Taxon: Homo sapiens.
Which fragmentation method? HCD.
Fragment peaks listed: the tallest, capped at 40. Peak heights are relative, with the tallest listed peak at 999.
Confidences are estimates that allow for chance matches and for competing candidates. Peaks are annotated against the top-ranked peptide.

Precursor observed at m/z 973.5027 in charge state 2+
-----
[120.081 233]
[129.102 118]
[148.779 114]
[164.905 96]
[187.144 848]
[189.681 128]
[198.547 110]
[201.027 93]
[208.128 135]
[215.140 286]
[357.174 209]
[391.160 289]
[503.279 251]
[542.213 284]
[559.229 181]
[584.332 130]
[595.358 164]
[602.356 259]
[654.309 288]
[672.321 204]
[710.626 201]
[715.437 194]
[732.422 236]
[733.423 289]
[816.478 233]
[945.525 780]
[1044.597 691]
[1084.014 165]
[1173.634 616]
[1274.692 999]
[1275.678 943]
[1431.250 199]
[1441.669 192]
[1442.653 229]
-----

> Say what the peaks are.
y11 1274.692; a2 187.144; y8 945.525; y9 1044.597; y10 1173.634; b6-18 654.309; b2 215.140; b5-17 542.213; y5 602.356; y4 503.279; y7 816.478; b6 672.321; y6 715.437; b5 559.229; y5-18 584.332; y1-18 129.102

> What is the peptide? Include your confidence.
TLDDNLTEVQ[Deamidated]TIVEQVK
Assignment confidence: high